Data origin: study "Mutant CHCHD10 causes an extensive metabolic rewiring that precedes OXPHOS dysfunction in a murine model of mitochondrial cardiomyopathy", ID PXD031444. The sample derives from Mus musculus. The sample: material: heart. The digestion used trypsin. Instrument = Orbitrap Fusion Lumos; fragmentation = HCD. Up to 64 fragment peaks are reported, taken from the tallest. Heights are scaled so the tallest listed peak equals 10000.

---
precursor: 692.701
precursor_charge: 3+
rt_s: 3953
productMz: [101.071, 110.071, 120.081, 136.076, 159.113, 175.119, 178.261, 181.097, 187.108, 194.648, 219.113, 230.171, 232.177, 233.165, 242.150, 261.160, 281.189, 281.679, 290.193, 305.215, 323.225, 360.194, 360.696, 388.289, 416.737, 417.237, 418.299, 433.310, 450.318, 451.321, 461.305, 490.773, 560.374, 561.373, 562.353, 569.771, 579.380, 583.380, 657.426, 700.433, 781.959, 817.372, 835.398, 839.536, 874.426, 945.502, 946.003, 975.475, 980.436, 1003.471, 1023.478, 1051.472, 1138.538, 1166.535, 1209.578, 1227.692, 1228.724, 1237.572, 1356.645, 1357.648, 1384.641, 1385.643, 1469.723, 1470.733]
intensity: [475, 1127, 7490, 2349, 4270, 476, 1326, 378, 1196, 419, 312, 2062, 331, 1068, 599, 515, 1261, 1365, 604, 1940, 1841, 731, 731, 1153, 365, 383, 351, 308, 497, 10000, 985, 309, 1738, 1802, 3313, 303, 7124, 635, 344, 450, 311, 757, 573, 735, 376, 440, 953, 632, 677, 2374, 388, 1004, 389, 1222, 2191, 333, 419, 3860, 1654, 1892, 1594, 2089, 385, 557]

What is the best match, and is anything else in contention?
SVTDSIRDEYAFLQK(tmtpro)
Confidence: 0.99

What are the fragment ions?
451.321 [y1 +K(tmtpro)]; 579.380 [y2 +Q]; 290.193 [y2++]; 839.536 [y4 +FL]; 945.502 [y13++]; 187.108 [b2 +SV]; 874.426 [b8]; 1003.471 [b9 +E]; 1166.535 [b10 +Y]; 1237.572 [b11 +A]; 1384.641 [b12 +F]; 433.310 [y1-H2O]; 561.373 [y2-H2O]; 562.353 [y2-NH3]; 281.679 [y2-NH3++]; 159.113 [a2]; 975.475 [a9]; 1138.538 [a10]; 1209.578 [a11]; 1356.645 [a12]; 219.113 [internal AF]; 233.165 [internal FL-CO]; 242.150 [internal LQ]; 261.160 [internal FL]; 101.071 [imm Q]; 120.081 [imm F]; 136.076 [imm Y]; 305.215 [intact tag]; 946.003 [y13++ isotope]; 1357.648 [a12 isotope]; 1385.643 [b12 isotope]

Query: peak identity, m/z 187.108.
The ion b2 accounts for m/z 187.108: the first 2 residues (SV), charge 1+.

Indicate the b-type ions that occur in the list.
b2, b8, b9, b10, b11 and b12.